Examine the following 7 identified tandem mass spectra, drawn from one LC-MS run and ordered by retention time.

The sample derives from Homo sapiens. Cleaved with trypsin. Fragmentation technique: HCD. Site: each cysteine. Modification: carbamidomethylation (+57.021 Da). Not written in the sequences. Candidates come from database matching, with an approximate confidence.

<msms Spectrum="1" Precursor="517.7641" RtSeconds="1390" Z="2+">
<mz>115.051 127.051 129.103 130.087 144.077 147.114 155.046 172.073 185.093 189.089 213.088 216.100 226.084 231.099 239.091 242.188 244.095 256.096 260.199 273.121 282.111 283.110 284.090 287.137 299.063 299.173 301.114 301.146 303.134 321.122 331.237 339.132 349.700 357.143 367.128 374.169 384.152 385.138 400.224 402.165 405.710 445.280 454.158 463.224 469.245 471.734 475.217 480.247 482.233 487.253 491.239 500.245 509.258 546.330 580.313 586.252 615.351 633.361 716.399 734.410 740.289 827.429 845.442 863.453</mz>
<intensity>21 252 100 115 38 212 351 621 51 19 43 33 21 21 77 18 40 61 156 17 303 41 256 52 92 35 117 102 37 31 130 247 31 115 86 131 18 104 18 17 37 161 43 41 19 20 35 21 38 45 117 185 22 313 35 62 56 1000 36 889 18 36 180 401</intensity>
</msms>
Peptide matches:
1) GNETSTNALK, probability 99%
Assigned peaks:
129.103	y1-H2O
130.087	y1-NH3
144.077	a2
147.114	y1
155.046	b2-NH3
172.073	b2
189.089	int TS
213.088	int ET-H2O
216.100	int TN
226.084	int NE-H2O
231.099	int ET
242.188	y2-H2O
244.095	int NE
260.199	y2
273.121	a3
284.090	b3-NH3
287.137	int TNA
299.173	int NAL
301.114	b3
303.134	int STN
331.237	y3
374.169	a4
384.152	b4-H2O
385.138	b4-NH3
400.224	int TNAL
402.165	b4
445.280	y4
480.247	y9-H2O++
546.330	y5
615.351	y6-H2O
633.361	y6
716.399	y7-H2O
734.410	y7
845.442	y8-H2O
863.453	y8

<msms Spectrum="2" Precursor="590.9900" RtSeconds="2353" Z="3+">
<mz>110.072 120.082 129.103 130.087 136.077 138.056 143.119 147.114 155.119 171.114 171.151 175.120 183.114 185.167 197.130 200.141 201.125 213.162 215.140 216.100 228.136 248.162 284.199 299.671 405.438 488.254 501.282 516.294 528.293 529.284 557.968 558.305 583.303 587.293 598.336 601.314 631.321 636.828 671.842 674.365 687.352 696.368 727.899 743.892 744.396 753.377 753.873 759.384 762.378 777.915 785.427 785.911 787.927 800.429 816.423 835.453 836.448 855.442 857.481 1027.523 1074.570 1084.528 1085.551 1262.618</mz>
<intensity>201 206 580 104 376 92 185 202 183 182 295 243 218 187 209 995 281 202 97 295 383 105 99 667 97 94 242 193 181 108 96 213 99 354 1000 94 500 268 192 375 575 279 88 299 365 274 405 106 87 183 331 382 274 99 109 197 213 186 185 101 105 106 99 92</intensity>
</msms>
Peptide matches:
1) VPSLLPHQDSVPPASAR, probability 90%
Assigned peaks:
110.072	immonium H
175.120	y1
197.130	b2
299.671	y6++
501.282	y5
557.968	y16+++
598.336	y6
631.321	y12++
744.396	y14++
787.927	y15++
836.448	y16++
1027.523	y10
1074.570	b10

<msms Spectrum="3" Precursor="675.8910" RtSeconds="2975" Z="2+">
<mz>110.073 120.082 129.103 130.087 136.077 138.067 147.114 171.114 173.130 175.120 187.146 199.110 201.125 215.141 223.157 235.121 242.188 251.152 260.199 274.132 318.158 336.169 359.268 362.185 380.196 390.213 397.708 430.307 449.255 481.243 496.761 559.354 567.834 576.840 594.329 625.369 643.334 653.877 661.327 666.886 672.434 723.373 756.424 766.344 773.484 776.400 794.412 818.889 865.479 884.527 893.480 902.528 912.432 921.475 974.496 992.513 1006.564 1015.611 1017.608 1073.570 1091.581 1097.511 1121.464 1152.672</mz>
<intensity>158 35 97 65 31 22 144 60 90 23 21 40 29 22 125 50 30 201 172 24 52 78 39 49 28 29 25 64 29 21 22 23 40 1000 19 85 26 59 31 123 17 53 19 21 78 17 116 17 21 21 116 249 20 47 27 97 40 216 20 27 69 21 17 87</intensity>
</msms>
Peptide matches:
1) TPHLETLQ(+0.98)AVLK, probability 99%
Assigned peaks:
110.073	immonium H
129.103	y1-H2O
130.087	y1-NH3
147.114	y1
171.114	a2
187.146	int TL-CO
199.110	b2
215.141	int TL
223.157	int HL-CO
235.121	int PH
242.188	y2-H2O
251.152	int HL
260.199	y2
318.158	b3-H2O
336.169	b3
359.268	y3
362.185	int HLE-H2O
380.196	int HLE
430.307	y4
449.255	b4
481.243	int HLET
496.761	b9++
559.354	y5
567.834	y10-H2O++
576.840	y10++
594.329	b11-NH3++
625.369	y11++
666.886	parent-H2O++
672.434	y6
773.484	y7
893.480	a8
902.528	y8
921.475	b8
974.496	b9-H2O
992.513	b9
1015.611	y9
1073.570	b10-H2O
1091.581	b10
1152.672	y10

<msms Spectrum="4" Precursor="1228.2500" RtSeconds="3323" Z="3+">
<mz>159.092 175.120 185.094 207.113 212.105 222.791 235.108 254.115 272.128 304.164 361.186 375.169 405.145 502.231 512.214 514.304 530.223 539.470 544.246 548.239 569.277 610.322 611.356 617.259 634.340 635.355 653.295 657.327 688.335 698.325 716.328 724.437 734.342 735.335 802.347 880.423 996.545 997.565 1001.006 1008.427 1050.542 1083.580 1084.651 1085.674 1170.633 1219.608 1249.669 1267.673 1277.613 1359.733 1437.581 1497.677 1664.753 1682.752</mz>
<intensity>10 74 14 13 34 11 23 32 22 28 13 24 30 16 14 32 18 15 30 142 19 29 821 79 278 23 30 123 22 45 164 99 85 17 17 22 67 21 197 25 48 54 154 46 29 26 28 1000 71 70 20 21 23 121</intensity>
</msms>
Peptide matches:
1) TTPNYSSGEASSSWQVPSSFESVPSSGSQLPPLER, probability 90%
Assigned peaks:
159.092	immonium W
175.120	y1
185.094	b2-H2O
207.113	int SF-CO
212.105	int PN
235.108	int SF
254.115	int PSS-H2O
272.128	int PSS
304.164	y2
375.169	int PNY
514.304	y4
548.239	int PSSFE
611.356	y5
634.340	y12++
724.437	y6
996.545	y9
1001.006	y19++
1008.427	b10
1050.542	y20++
1083.580	y10
1170.633	y11
1249.669	y12-H2O
1267.673	y12
1437.581	b14-H2O
1664.753	b16-H2O
1682.752	b16

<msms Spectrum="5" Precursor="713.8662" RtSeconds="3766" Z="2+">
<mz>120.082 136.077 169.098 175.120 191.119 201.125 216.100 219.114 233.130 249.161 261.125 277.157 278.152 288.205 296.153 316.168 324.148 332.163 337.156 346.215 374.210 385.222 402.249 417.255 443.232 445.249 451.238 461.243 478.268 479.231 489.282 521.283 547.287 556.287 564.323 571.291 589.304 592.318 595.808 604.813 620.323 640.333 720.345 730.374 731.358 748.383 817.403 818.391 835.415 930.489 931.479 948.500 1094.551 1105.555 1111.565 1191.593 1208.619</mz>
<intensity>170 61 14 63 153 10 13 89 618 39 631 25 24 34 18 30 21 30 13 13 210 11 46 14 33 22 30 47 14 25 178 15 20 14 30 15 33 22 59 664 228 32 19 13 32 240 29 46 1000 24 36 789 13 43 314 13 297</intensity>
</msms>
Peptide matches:
1) FAPYLSQMSNLR, probability 99%
Assigned peaks:
120.082	immonium F
136.077	immonium Y
169.098	int AP
175.120	y1
191.119	a2
201.125	int LS
216.100	int SQ
219.114	b2
233.130	int PY-CO
249.161	int YL-CO
261.125	int PY
277.157	int YL
288.205	y2
316.168	b3
332.163	int APY
374.210	int PYL
385.222	y3-NH3
402.249	y3
445.249	int APYL
451.238	a4
461.243	int PYLS
479.231	b4
489.282	y4
556.287	y9++
564.323	a5
589.304	int PYLSQ
592.318	b5
595.808	y10-H2O++
604.813	y10++
620.323	y5
640.333	y11++
720.345	int PYLSQM
730.374	y6-H2O
731.358	y6-NH3
748.383	y6
817.403	y7-H2O
818.391	y7-NH3
835.415	y7
930.489	y8-H2O
931.479	y8-NH3
948.500	y8
1111.565	y9
1191.593	y10-NH3
1208.619	y10

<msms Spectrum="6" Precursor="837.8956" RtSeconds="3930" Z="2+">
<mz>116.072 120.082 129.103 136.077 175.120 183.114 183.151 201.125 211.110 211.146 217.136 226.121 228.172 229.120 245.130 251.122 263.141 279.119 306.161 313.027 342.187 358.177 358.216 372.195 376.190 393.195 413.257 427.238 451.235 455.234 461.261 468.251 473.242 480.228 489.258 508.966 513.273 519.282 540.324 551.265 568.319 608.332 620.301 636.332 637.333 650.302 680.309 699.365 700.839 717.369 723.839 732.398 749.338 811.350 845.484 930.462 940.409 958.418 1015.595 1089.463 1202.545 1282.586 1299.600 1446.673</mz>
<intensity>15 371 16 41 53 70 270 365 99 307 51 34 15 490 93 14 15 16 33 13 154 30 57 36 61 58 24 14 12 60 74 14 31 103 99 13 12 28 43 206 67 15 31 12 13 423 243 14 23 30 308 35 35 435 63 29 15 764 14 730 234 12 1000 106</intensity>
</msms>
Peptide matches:
1) EVFPLMFMEASSMR, probability 99%
Assigned peaks:
120.082	immonium F
175.120	y1
183.151	int PL-CO
201.125	a2
211.110	b2-H2O
211.146	int PL
217.136	int FP-CO
229.120	b2
245.130	int FP
251.122	int MF-CO
279.119	int MF
306.161	y2
342.187	int PLM
358.177	b3-H2O
358.216	int FPL
376.190	b3
393.195	y3
455.234	b4-H2O
473.242	b4
480.228	y4
489.258	int FPLM
551.265	y5
568.319	b5-H2O
620.301	int PLMFM
650.302	y11++
680.309	y6
699.365	b6-H2O
717.369	b6
723.839	y12++
749.338	int PLMFME
811.350	y7
940.409	y8-H2O
958.418	y8
1089.463	y9
1202.545	y10
1282.586	b11
1299.600	y11
1446.673	y12

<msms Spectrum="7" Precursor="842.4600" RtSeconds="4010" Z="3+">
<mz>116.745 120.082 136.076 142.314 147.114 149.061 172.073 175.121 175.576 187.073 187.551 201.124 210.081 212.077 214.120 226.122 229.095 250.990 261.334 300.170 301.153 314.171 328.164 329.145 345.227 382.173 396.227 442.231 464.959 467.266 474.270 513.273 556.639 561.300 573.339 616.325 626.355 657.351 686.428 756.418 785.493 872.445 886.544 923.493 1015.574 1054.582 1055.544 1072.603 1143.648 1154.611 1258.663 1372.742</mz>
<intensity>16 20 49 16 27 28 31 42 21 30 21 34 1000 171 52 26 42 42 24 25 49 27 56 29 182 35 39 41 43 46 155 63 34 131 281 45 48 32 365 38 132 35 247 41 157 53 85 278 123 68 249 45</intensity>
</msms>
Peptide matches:
1) N(+0.98)GGVIALESVNVIDAGETVLVEGLR, probability 99%
Assigned peaks:
175.121	y1
187.073	int DA
201.124	int TV
214.120	int VN
301.153	a4
314.171	int ALE
329.145	b4
345.227	y3
442.231	b5
474.270	y4
513.273	b6
573.339	y5
626.355	b7
686.428	y6
785.493	y7
886.544	y8
923.493	b10-H2O
1015.574	y9
1054.582	y10-H2O
1055.544	b11
1072.603	y10
1143.648	y11
1154.611	b12
1258.663	y12